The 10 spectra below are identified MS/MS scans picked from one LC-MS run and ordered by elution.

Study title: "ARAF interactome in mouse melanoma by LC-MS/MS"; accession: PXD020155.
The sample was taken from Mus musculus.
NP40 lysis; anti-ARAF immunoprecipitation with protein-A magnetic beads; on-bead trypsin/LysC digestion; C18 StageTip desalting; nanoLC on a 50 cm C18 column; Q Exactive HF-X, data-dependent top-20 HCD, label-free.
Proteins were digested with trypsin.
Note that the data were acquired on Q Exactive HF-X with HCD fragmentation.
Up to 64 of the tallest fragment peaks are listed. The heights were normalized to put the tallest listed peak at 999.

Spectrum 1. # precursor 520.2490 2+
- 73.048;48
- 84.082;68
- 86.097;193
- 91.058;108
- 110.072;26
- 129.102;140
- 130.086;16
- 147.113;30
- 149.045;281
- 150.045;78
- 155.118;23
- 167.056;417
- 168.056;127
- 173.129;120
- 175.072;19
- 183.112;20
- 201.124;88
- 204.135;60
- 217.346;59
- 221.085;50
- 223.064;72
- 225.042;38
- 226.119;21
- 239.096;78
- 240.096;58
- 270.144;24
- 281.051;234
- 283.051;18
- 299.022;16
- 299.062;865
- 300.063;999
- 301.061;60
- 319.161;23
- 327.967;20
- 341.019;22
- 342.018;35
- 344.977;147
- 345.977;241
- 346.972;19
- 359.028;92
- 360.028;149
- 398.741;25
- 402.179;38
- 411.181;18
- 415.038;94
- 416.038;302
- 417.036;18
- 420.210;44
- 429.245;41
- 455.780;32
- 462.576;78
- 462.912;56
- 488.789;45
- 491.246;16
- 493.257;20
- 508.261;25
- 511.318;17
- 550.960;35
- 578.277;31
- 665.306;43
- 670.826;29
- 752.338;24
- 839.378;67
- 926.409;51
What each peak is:
147.113 → y1
204.135 → y2
319.161 → y3
420.210 → y4
491.246 → y5
578.277 → y6
665.306 → y7
752.338 → y8
839.378 → y9
926.409 → y10
201.124 → b2
129.102 → y1-H2O
130.086 → y1-NH3
411.181 → y9-H2O 2+
183.112 → b2-H2O
270.144 → b3-H2O
173.129 → a2
84.082 → K-NH3 immonium
86.097 → L/I immonium
Candidate sequences:
* LSSSSSATDGK | 90%
Source protein: PHD finger protein 20-like protein 1 (Phf20l1, Q8CCJ9)
Measured neutral mass: 1038.483 Da
Order not shown by the fragments: none

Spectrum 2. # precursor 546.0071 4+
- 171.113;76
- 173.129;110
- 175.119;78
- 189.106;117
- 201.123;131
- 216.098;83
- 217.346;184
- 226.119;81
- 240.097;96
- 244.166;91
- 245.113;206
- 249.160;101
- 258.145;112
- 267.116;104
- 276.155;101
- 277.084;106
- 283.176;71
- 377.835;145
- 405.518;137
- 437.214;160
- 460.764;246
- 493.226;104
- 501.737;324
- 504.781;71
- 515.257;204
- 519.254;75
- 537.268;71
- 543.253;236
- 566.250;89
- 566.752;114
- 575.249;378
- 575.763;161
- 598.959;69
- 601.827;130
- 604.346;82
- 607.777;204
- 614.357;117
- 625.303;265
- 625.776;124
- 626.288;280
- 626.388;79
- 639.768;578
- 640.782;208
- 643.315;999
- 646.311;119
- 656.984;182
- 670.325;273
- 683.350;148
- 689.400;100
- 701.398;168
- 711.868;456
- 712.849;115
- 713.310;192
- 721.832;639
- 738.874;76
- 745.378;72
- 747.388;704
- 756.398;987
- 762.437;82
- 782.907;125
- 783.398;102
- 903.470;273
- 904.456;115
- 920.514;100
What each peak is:
245.113 → y2
515.257 → y5
643.315 → y6
756.398 → y7
903.470 → y8
437.214 → b7 2+
501.737 → b8 2+
575.249 → b9 2+
639.768 → b10 2+
713.310 → b11 2+
646.311 → b16 3+
625.303 → y6-H2O
626.288 → y6-NH3
493.226 → b8-NH3 2+
566.250 → b9-H2O 2+
216.098 → internal-SQ
277.084 → internal-EM[+15.9949]
566.752 → b9-H2O 2+ 13C
Candidate sequences:
* RKPM[+15.9949]SQEEM[+15.9949]EFIQRGGPE | 90%
Measured neutral mass: 2179.999 Da
Order not shown by the fragments: R1-E7, R14-G16, P17-E18

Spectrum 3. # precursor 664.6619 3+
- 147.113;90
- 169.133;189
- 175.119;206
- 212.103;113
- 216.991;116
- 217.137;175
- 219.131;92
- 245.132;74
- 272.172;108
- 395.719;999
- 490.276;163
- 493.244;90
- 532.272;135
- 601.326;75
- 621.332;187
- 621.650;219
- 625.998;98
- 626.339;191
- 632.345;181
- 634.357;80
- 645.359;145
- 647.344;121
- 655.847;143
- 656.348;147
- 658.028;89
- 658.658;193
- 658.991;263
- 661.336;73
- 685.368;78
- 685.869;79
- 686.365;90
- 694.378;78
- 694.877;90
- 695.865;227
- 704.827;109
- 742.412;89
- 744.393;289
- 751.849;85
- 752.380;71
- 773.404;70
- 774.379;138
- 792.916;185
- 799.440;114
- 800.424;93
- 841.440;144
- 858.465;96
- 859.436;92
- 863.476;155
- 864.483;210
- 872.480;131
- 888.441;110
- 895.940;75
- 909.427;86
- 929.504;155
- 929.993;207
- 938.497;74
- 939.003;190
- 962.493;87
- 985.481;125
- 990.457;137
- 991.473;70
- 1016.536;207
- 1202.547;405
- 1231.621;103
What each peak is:
175.119 → y1
490.276 → y4
395.719 → y7 2+
704.827 → y13 2+
621.650 → y17 3+
859.436 → b8
990.457 → b9
1202.547 → b11
751.849 → b14 2+
909.427 → b17 2+
686.365 → y6-NH3
773.404 → y7-NH3
888.441 → y8-NH3
985.481 → y9-NH3
493.244 → y9-NH3 2+
774.379 → y14-NH3 2+
658.658 → precursor-H2O 3+
658.991 → precursor-NH3 3+
Candidate sequences:
* EANIRSTSMPDSGRPAFR | 90%
Source protein: Cyclin-dependent kinase 16 (Cdk16, Q04735)
Measured neutral mass: 1990.964 Da
Order not shown by the fragments: A2-R5, S6-S8, P10-D11, S12-R14, P15-F17

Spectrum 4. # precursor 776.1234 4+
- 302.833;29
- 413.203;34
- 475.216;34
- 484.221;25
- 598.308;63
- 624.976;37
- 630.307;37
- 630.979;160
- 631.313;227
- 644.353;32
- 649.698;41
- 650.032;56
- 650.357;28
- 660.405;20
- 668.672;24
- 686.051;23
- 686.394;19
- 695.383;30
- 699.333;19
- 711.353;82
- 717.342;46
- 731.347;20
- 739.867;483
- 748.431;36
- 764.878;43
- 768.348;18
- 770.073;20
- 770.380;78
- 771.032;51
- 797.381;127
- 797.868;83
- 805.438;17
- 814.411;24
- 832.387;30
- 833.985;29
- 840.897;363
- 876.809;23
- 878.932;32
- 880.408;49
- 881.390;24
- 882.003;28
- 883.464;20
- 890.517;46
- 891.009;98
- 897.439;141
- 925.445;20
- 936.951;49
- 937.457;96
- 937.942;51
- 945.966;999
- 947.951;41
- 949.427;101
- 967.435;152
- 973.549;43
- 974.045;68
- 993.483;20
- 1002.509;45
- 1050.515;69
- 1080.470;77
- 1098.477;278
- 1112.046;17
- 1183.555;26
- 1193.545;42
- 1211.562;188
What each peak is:
644.353 → y5
598.308 → y10 2+
739.867 → y13 2+
797.381 → y14 2+
897.439 → y16 2+
945.966 → y17 2+
630.979 → y17 3+
1002.509 → y18 2+
668.672 → y18 3+
630.307 → b6
717.342 → b7
880.408 → b8
967.435 → b9
484.221 → b9 2+
1098.477 → b10
1211.562 → b11
711.353 → b13 2+
840.897 → b16 2+
731.347 → y13-NH3 2+
936.951 → y17-H2O 2+
937.457 → y17-NH3 2+
699.333 → b7-H2O
949.427 → b9-H2O
475.216 → b9-H2O 2+
1080.470 → b10-H2O
1193.545 → b11-H2O
832.387 → b16-NH3 2+
413.203 → internal-PLSD
631.313 → y17 3+ 13C
Candidate sequences:
* KDGESLSYSMLPLSDGPEGSHNRPQMIR | 90%
Source protein: ZZ-type zinc finger-containing protein 3 (Zzz3, Q6KAQ7)
Measured neutral mass: 3100.464 Da
Order not shown by the fragments: K1-L6, P17-E18, G19-R23, P24-R28

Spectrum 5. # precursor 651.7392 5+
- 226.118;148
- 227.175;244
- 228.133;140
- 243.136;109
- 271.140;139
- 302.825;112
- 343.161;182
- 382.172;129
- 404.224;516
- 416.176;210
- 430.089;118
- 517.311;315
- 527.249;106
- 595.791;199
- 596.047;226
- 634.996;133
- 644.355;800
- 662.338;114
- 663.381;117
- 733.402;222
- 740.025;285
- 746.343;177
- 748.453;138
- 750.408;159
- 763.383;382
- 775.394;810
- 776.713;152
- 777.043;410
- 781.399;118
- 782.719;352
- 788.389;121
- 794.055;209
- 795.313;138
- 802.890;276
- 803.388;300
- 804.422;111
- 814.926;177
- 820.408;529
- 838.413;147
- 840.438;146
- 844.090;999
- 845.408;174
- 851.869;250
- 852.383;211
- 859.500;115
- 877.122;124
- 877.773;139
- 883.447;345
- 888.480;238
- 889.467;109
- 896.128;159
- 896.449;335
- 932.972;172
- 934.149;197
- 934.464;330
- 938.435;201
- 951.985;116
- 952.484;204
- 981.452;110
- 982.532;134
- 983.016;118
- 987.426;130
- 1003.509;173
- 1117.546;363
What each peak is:
750.408 → y15 2+
814.926 → y16 2+
883.447 → y17 2+
951.985 → y18 2+
634.996 → y18 3+
740.025 → y21 3+
782.719 → y22 3+
820.408 → y23 3+
844.090 → y24 3+
877.122 → y25 3+
896.128 → y26 3+
934.149 → y27 3+
227.175 → b2
228.133 → internal-GVA
271.140 → internal-VNG
343.161 → internal-EVN
952.484 → y18 2+ 13C
Candidate sequences:
* LLEVNGVALQDAEHHEAVEALRGAGAAVQMR | 90%
Source protein: Protein scribble homolog (Scrib, Q80U72)
Measured neutral mass: 3253.660 Da
Order not shown by the fragments: E3-V4, D11-E13, A17-R31

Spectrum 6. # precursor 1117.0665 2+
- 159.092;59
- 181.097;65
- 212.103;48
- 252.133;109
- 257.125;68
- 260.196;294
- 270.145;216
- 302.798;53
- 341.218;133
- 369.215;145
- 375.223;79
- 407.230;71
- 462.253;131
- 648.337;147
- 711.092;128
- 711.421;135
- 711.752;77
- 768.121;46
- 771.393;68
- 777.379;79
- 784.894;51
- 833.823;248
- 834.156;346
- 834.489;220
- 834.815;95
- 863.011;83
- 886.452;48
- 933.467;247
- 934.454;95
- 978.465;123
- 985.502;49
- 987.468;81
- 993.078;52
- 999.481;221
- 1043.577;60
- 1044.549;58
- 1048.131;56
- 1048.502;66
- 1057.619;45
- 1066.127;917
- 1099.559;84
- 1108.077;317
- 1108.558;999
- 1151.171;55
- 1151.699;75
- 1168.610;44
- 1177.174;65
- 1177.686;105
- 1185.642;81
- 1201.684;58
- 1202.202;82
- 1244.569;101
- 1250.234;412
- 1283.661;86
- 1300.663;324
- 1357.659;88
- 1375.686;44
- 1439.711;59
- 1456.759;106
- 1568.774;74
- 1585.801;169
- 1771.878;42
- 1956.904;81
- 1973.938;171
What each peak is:
260.196 → y2
375.223 → y3
462.253 → y4
648.337 → y5
777.379 → y6
933.467 → y8
1048.502 → y9
257.125 → b2
886.452 → b7
1185.642 → b10
1300.663 → b11
1456.759 → b13
1585.801 → b14
1771.878 → b15
1973.938 → b17
987.468 → b17 2+
1168.610 → b10-NH3
1568.774 → b14-NH3
784.894 → b14-NH3 2+
1956.904 → b17-NH3
978.465 → b17-H2O 2+
1108.558 → precursor-NH3 2+
159.092 → W immonium
Candidate sequences:
* QQQTMLRVSIDGVEWSDIK | 99%
Source protein: Phosphofurin acidic cluster sorting protein 1 (Pacs1, Q8K212)
Measured neutral mass: 2232.118 Da
Order not shown by the fragments: Q3-R7, V8-I10, G12-V13, I18-K19

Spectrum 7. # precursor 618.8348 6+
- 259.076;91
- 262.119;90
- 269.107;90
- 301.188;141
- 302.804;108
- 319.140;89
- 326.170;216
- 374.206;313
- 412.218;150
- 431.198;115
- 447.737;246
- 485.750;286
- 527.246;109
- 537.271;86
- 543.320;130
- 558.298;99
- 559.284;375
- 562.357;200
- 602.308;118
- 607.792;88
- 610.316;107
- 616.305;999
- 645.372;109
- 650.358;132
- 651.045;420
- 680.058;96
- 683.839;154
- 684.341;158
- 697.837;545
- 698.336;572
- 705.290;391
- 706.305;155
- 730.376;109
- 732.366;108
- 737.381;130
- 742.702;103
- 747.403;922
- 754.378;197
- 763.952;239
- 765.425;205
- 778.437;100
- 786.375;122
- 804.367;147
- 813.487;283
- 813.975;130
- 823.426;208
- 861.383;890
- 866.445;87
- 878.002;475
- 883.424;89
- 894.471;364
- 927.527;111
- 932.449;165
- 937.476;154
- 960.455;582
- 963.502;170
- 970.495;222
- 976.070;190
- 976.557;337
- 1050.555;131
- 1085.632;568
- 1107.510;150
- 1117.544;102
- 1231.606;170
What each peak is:
562.357 → y5
1085.632 → y10
543.320 → y10 2+
763.952 → y14 2+
813.487 → y15 2+
878.002 → y16 2+
927.527 → y17 2+
976.070 → y18 2+
651.045 → y18 3+
680.058 → y19 3+
269.107 → b2
823.426 → b7
412.218 → b7 2+
970.495 → b8
485.750 → b8 2+
559.284 → b9 2+
1231.606 → b10
616.305 → b10 2+
697.837 → b11 2+
754.378 → b12 2+
607.792 → b10-NH3 2+
262.119 → internal-FN
326.170 → internal-PVE
698.336 → b11 2+ 13C
Candidate sequences:
* MHTRSPIFFNYLYSPVEVEALKPNVNVSSLKK | 90%
Source protein: Myotubularin-related protein 13 (Sbf2, E9PXF8)
Measured neutral mass: 3706.965 Da
Order not shown by the fragments: M1-H2, T3-I7, E19-K22, P23-V27, S28-K32

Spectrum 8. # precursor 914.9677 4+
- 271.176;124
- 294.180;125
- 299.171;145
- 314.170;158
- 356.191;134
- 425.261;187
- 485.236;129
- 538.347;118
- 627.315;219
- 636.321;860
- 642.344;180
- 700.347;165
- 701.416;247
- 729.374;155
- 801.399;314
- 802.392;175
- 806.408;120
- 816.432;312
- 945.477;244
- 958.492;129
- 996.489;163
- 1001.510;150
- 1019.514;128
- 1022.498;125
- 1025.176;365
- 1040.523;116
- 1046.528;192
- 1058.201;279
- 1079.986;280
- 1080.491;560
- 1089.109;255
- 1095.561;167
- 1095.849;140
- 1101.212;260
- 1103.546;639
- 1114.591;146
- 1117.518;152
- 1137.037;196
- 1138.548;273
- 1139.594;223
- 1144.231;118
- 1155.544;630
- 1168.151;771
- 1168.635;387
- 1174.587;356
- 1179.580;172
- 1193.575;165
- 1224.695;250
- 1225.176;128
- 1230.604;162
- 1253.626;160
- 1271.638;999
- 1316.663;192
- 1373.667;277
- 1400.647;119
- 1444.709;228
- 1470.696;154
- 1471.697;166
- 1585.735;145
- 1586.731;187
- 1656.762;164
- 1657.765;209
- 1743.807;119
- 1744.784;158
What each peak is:
294.180 → y2
700.347 → y6
801.399 → y7
1114.591 → y10
1316.663 → y12
1373.667 → y13
1444.709 → y14
996.489 → y19 2+
958.492 → y26 3+
1001.510 → y27 3+
1025.176 → y28 3+
1058.201 → y29 3+
1101.212 → y30 3+
356.191 → b4
485.236 → b5
Candidate sequences:
* GGLQEVAEQLELERIGPQHQAGSDSLLTGMAFFK | 90%
Source protein: CCR4-NOT transcription complex subunit 7 (Cnot7, Q60809)
Measured neutral mass: 3655.842 Da
Order not shown by the fragments: G1-Q4, Q9-I15, G16-Q20, S23-D24, S25-L27, G29-F32, F33-K34

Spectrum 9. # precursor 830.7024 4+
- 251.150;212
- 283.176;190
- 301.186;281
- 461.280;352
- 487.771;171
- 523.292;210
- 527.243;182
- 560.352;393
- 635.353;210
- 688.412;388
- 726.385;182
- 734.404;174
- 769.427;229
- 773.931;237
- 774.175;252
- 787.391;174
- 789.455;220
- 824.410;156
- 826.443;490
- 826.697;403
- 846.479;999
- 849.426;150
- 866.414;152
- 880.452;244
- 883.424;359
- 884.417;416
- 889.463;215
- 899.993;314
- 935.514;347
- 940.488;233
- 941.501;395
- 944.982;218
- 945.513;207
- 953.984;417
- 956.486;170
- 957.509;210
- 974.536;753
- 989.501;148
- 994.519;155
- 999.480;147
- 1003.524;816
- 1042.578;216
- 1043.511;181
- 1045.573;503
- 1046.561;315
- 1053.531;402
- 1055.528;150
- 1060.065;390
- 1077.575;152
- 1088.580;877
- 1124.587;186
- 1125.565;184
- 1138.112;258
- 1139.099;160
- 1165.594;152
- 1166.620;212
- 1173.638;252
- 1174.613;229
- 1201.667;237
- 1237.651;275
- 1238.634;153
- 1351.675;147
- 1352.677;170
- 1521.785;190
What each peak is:
461.280 → y4
560.352 → y5
688.412 → y6
789.455 → y7
846.479 → y8
974.536 → y9
487.771 → y9 2+
1045.573 → y10
523.292 → y10 2+
1201.667 → y12
899.993 → y17 2+
935.514 → y18 2+
1077.575 → y21 2+
941.501 → y27 3+
635.353 → b6
1053.531 → b10
1166.620 → b11
1237.651 → b12
1351.675 → b13
1521.785 → b15
880.452 → b17 2+
953.984 → b18 2+
1003.524 → b19 2+
1060.065 → b20 2+
1088.580 → b21 2+
1138.112 → b22 2+
1173.638 → b23 2+
957.509 → y9-NH3
944.982 → b18-H2O 2+
994.519 → b19-H2O 2+
826.443 → precursor-NH3 4+
826.697 → precursor-NH3 4+ 13C
1352.677 → b13 13C
Candidate sequences:
* IDLGVHVDGFIANVAHTFVIGVAQGTQVTGRK | 99%
Source protein: Proliferation-associated protein 2G4 (Pa2g4, P50580)
Measured neutral mass: 3318.780 Da
Order not shown by the fragments: I1-V5, V7-F10, H16-T17, T29-K32

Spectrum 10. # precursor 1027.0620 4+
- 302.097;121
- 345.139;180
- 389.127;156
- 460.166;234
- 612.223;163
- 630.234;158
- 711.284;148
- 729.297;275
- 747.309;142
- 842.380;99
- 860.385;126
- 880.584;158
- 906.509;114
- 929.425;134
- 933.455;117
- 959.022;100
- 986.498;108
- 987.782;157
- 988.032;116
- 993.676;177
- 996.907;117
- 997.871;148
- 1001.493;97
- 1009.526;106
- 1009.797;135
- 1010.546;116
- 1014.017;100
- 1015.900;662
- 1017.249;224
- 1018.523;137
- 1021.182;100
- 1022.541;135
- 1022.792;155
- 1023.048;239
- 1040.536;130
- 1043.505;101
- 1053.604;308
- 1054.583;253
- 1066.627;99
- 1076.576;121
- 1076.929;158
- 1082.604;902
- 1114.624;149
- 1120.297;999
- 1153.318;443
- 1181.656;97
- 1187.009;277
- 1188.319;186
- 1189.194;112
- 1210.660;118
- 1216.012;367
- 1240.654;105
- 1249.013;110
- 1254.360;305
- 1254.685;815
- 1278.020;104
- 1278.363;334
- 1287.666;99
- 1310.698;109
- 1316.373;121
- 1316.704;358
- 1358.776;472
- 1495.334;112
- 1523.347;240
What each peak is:
880.584 → y7
993.676 → y8
1358.776 → y22 2+
996.907 → y25 3+
1523.347 → y26 2+
1015.900 → y26 3+
1053.604 → y27 3+
1082.604 → y28 3+
1120.297 → y29 3+
1153.318 → y30 3+
1187.009 → y31 3+
1216.012 → y32 3+
1254.360 → y33 3+
1278.020 → y34 3+
1316.373 → y35 3+
345.139 → b4
460.166 → b5
747.309 → b8
860.385 → b9
1249.013 → b34 3+
630.234 → b7-H2O
729.297 → b8-H2O
842.380 → b9-H2O
929.425 → b10-H2O
1022.541 → precursor-H2O 4+
1022.792 → precursor-NH3 4+
302.097 → internal-DAD
389.127 → internal-SDAD
1023.048 → precursor-NH3 4+ 13C
1254.685 → y33 3+ 13C
1278.363 → y34 3+ 13C
1316.704 → y35 3+ 13C
Candidate sequences:
* ASDADSTVLSIGGSKPEDMLWFHRALTLLIILRHLTK | 90%
Source protein: HECT domain E3 ubiquitin protein ligase 4 (Hectd4, E9Q2E4)
Measured neutral mass: 4104.219 Da
Order not shown by the fragments: A1-S2, G13-K15, P16-L29, I31-H34, L35-K37